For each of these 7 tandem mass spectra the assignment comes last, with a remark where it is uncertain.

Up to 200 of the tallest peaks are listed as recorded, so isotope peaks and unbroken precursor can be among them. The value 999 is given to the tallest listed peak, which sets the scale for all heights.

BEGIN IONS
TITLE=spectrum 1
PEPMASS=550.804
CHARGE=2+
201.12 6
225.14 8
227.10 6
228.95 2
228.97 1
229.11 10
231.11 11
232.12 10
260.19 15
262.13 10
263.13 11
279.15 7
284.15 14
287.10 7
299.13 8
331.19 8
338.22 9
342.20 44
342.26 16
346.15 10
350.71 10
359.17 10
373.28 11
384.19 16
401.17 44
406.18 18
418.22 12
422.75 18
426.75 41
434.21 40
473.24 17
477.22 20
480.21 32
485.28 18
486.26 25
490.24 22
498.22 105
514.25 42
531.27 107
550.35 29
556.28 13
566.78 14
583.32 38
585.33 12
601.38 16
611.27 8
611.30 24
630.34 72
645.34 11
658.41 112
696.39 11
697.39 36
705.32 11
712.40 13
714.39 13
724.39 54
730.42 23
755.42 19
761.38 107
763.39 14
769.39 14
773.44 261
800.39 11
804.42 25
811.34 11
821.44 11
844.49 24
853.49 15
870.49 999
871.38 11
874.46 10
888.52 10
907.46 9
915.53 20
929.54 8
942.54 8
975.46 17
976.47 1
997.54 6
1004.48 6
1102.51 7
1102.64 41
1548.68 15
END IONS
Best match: MVPN(deam)GLDILK 99%
Bond coverage: 7 of 9
Peak identities:
870.49 y8
773.44 y7
658.41 y6
498.22 PN(deam)GLD internal
401.17 N(deam)GLD internal
342.20 LDI internal
426.75 y8-18^2
611.30 PN(deam)GLDI internal
755.42 y7-18
485.28 y9^2
601.38 y5
260.19 y2
231.11 b2
373.28 y3

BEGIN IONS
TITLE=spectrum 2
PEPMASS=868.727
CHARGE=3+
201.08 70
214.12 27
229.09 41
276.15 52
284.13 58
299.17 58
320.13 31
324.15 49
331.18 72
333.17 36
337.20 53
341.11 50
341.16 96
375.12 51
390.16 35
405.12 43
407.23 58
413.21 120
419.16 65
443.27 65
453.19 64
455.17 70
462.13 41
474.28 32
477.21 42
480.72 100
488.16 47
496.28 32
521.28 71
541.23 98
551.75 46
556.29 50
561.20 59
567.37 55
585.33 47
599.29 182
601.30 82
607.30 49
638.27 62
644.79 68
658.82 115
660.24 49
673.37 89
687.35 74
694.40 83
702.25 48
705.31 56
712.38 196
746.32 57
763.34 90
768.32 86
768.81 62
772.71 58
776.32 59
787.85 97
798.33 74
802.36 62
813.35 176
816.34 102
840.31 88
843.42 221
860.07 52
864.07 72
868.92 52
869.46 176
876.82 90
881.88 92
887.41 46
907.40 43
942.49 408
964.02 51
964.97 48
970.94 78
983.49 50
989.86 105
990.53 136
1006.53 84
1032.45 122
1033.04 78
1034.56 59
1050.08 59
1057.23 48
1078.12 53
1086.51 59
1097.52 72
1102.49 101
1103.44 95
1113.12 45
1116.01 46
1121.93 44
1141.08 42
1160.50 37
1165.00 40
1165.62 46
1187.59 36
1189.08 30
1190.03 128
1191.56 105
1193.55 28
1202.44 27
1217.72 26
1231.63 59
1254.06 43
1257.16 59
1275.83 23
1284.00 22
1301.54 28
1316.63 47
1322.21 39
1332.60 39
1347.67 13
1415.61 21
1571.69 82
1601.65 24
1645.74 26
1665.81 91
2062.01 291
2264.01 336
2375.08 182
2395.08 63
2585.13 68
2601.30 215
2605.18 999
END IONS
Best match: PNQPDNFFAAGEDC(cam)VVMIWHEK 99%
Bond coverage: 12 of 21
Peak identities:
942.49 y7
843.42 y6
712.38 y5
2375.08 y20-18
599.29 y4
813.35 b7
413.21 y3
658.82 y10^2
1102.49 b10
601.30 y9^2
521.28 y8^2
443.27 VVMI internal
453.19 WHE internal
276.15 y2
1316.63 y10
887.41 y15-18^2
1254.06 y21^2
1165.00 b20^2

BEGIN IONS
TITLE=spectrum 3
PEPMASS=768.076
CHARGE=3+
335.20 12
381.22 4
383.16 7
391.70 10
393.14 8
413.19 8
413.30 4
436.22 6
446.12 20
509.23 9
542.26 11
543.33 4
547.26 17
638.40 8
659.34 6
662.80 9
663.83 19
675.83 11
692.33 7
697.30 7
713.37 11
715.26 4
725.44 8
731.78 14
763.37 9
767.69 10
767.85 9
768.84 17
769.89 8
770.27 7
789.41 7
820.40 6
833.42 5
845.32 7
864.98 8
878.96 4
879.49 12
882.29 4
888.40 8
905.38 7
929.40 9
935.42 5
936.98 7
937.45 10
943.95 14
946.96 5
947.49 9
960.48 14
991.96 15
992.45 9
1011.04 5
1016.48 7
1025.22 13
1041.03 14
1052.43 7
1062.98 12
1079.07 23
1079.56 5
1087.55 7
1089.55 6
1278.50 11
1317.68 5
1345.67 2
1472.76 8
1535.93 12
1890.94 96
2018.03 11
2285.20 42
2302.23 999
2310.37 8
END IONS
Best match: LGIKPESVQPHRPTTNPN(deam)TSK 50%; alternatively LGIKPESVQPHRPTTN(deam)PNTSK 10%
Peak identities, taking the likeliest candidate:
2302.23 p
1890.94 y17
547.26 y5
960.48 y9
335.20 y3
675.83 y12^2
937.45 y17-17^2
638.40 b6
936.98 y17-18^2
789.41 y14^2

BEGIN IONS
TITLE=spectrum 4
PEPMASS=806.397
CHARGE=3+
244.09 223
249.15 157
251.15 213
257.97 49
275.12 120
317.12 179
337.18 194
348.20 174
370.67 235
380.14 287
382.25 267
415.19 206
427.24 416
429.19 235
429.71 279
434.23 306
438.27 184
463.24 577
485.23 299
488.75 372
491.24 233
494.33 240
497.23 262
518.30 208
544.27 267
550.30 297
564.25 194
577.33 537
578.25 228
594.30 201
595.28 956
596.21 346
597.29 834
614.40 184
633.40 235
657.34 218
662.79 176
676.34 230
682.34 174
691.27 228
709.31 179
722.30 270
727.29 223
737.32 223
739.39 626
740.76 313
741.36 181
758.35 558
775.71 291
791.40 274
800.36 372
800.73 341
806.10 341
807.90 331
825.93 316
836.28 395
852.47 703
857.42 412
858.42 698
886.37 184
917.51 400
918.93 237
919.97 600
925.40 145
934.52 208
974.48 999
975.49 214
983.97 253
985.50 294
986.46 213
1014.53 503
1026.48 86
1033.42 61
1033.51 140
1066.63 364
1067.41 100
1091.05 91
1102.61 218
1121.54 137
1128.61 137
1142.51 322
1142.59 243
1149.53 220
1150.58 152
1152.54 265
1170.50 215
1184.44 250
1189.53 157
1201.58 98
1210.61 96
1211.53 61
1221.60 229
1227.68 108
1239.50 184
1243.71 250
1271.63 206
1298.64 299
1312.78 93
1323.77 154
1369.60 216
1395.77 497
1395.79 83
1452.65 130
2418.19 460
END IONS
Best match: HTLDQYVESDYTLLYLHHGL 90%
Bond coverage: 9 of 19 | Peptide ends: one end was not made by the enzyme
Peak identities:
595.28 b5
852.47 y7
739.39 y6
463.24 y4
758.35 b6
857.42 b7
800.73 p-17^3
370.67 b6-18^2
578.25 b5-17
1170.50 b10-18
986.46 b8
1033.51 y17^2
1452.65 b12

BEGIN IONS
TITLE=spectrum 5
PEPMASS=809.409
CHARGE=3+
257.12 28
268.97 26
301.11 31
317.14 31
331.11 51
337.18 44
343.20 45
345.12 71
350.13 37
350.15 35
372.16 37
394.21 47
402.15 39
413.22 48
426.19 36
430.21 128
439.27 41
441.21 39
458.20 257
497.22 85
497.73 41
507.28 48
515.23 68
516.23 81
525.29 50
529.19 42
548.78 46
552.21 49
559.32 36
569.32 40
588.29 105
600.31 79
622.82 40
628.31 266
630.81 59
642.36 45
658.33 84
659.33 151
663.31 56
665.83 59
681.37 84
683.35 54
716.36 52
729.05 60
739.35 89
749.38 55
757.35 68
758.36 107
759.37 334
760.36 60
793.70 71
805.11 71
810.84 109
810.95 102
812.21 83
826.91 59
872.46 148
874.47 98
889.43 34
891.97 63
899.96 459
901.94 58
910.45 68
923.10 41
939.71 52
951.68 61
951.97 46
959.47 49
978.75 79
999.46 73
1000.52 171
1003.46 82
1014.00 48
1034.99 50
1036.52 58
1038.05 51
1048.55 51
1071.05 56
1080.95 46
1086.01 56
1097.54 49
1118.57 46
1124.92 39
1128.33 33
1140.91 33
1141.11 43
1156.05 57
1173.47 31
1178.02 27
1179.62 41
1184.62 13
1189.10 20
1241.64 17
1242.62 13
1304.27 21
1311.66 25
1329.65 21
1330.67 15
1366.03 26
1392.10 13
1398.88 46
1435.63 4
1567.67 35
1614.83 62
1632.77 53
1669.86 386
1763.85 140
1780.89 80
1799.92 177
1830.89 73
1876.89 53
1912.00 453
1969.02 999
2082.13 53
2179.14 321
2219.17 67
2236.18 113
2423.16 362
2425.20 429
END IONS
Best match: CSGPLGIEGGIISNQQITASSTHR 99%
Bond coverage: 14 of 23
Peak identities:
1969.02 y19
899.96 y17^2
1912.00 y18
1669.86 y16
759.37 y7
2179.14 y21
628.31 b7
458.20 b5
1000.52 y9
872.46 y8
430.21 a5
2236.18 y22
739.35 b8-18
497.22 b6-18
658.33 y6
1780.89 y17-18
345.12 b4
757.35 b8
515.23 b6
2219.17 y22-17
826.91 y16-17^2
2082.13 y20
413.22 y3
1118.57 y22^2
257.12 QQ internal
1311.66 y12-18
1329.65 y12
1184.62 b13
1242.62 y11

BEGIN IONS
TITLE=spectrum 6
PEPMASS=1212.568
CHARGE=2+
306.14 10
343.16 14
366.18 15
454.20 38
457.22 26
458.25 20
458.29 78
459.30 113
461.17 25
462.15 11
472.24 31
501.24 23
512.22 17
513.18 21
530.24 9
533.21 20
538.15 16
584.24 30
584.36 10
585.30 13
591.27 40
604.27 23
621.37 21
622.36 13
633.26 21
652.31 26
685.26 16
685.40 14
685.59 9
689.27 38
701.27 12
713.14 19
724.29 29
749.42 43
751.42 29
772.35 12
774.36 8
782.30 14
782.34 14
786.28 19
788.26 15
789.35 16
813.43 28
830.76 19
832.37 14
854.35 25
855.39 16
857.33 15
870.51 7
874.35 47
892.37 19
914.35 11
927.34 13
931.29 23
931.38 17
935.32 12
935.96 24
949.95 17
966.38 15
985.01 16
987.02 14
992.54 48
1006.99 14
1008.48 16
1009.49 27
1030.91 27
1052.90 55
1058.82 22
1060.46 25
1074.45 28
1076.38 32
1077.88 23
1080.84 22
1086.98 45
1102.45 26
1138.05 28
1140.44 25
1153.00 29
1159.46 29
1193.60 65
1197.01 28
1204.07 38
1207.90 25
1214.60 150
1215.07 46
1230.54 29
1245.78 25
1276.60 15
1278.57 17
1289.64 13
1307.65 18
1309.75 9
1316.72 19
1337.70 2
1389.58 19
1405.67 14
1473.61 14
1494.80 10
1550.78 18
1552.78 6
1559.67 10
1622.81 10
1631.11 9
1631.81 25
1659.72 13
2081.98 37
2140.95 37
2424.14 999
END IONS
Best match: GGLDWC(cam)NAGWLSDGSVQYPITK 90%
Bond coverage: 9 of 21
Peak identities:
2424.14 p
458.29 y4
992.54 y9
874.35 b8
749.42 y6
689.27 b6
1204.07 p-17^2
2081.98 y18
1230.54 b11
621.37 y5
786.28 b7-17
1550.78 y14
931.38 b9
857.33 b8-17
343.16 b4
914.35 b9-17

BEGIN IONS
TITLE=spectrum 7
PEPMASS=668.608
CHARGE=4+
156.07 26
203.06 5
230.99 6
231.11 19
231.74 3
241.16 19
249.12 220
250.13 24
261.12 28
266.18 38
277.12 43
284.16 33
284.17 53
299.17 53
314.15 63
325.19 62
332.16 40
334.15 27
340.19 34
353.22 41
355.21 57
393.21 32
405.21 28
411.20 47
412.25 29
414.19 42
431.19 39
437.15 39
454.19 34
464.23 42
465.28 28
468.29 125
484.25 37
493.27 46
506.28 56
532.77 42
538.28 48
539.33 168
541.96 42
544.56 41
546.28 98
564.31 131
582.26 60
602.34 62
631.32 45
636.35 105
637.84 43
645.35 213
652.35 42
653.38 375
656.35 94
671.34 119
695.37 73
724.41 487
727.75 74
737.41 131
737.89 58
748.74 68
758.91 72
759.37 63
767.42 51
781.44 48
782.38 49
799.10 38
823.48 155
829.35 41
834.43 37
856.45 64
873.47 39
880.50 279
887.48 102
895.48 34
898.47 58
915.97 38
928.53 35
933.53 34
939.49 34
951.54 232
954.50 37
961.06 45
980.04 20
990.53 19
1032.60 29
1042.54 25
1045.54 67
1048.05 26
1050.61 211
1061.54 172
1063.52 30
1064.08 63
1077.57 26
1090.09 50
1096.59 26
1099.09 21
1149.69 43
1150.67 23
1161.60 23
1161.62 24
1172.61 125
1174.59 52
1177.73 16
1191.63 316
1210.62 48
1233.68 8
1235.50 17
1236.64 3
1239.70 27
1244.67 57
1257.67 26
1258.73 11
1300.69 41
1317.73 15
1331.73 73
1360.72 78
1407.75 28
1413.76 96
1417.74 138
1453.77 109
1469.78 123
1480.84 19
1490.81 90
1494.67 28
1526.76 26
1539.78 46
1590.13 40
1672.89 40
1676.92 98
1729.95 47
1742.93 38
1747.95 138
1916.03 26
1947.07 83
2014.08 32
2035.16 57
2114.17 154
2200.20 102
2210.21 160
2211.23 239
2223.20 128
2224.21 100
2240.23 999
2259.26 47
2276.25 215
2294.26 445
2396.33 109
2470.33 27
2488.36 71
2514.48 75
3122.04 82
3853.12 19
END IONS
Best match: EFTPPVQAAYQK(hex)VVAGVANALAHK 75%
Peak identities:
724.41 y7
2294.26 y21
653.38 y6
880.50 y9
951.54 y10
249.12 a2
1050.61 y11
539.33 y5
823.48 y8
564.31 PPVQAA internal
468.29 y4
671.34 b6
636.35 y6-17
325.19 PVQ internal
355.21 y3
284.17 y2
782.38 b7-17
493.27 PPVQA internal
277.12 b2
1149.69 y12
915.97 b16-18^2
799.10 y22^3
412.25 y8^2
250.13 a2 13C
1099.09 y20^2

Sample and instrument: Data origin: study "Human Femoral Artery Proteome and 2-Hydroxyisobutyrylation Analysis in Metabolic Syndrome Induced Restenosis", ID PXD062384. Material from Homo sapiens was analysed. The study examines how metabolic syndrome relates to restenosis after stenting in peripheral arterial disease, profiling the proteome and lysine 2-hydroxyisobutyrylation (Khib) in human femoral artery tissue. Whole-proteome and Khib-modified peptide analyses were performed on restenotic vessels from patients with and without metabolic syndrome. Protease used: trypsin. The mass spectrometer was timsTOF Pro. Note that fragments of known charge are reported as if singly charged.